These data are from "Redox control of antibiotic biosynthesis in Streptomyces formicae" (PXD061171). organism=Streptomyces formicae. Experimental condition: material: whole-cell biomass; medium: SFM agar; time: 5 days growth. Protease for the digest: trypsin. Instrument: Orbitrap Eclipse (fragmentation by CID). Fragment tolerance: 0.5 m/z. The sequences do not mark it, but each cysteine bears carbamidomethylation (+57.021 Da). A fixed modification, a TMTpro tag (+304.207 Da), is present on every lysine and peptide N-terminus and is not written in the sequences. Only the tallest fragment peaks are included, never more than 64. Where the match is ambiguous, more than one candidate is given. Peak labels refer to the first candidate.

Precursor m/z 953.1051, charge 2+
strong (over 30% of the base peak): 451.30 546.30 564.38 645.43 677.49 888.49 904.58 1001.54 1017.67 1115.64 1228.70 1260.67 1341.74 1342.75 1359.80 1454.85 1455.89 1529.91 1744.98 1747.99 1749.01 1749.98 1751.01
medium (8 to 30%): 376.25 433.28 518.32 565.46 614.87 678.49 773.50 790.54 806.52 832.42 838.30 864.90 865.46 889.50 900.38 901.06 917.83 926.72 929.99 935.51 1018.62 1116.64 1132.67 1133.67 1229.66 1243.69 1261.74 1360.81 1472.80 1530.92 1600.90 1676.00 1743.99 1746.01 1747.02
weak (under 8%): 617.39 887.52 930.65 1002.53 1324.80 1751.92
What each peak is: 451.30 y1, 564.38 y2, 677.49 y3, 790.54 y4, 904.58 y5, 1017.67 y6, 1132.67 y7, 1260.67 y8, 1359.80 y9, 1472.80 y10, 1529.91 y11, 376.25 b1, 433.28 b2, 546.30 b3, 645.43 b4, 888.49 b6, 1001.54 b7, 1115.64 b8, 1228.70 b9, 1341.74 b10, 1454.85 b11, 887.52 y5-NH3, 1243.69 y8-NH3, 1324.80 b10-NH3, 518.32 a3, 617.39 a4, 773.50 b5 or y4-NH3, 565.46 y2 iso1, 678.49 y3 iso1, 889.50 b6 iso1, 1002.53 b7 iso1, 1018.62 y6 iso1, 1116.64 b8 iso1, 1133.67 y7 iso1, 1229.66 b9 iso1, 1261.74 y8 iso1, 1342.75 b10 iso1, 1360.81 y9 iso1, 1455.89 b11 iso1, 1530.92 y11 iso1
Peptide candidates:
- AGLVQDLNIIIK, 0.99
Chemical formula: C75[13C]14H155N17[15N]4O23
Theoretical neutral mass: 1904.1956 Da
Matched intensity: 75%
Bond coverage: 11 of 11
Measured neutral mass: 1904.196 Da
Stretches of unproven order: none